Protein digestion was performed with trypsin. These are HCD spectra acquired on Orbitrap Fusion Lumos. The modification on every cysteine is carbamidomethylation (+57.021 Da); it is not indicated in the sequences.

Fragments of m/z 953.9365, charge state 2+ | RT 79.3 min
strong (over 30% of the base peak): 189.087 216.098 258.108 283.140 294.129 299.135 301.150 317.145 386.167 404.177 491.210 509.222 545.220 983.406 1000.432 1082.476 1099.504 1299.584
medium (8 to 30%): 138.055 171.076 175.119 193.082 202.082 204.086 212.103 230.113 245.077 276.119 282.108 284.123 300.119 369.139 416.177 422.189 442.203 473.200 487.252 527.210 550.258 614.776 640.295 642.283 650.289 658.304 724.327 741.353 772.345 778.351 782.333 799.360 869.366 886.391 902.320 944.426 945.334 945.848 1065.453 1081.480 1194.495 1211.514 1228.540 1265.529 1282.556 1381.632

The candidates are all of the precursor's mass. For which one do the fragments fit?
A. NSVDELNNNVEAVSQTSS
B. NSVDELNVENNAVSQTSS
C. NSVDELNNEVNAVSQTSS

The answer is NSVDELNNNVEAVSQTSS, option A. Matching b and y ions: 15 for A, 12 for B and 13 for C.

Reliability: confident
Peak identities: y2 +SS at 193.082; y3 +T at 294.129; y4 +Q at 422.189; y5 +S at 509.222; b2 +NS at 202.082; b3 +V at 301.150; b4 +D at 416.177; b5 +E at 545.220; b6 +L at 658.304; b7 +N at 772.345; b8 +N at 886.391; b9 +N at 1000.432; b10 +V at 1099.504; b11 +E at 1228.540; b12 +A at 1299.584; y3-H2O at 276.119; y4-H2O at 404.177; y5-H2O at 491.210; b3-H2O at 283.140; b3-NH3 at 284.123; b5-H2O at 527.210; b6-H2O at 640.295; b8-NH3 at 869.366; b9-NH3 at 983.406; b10-H2O at 1081.480; b10-NH3 at 1082.476; b11-NH3 at 1211.514; b12-NH3 at 1282.556; b13-NH3 at 1381.632; internal TS-H2O at 171.076; internal TS at 189.087; internal QT-H2O at 212.103; internal SQ at 216.098; internal QT at 230.113; internal DE at 245.077; internal SQT-H2O at 299.135; internal SQT at 317.145; internal NNNV at 442.203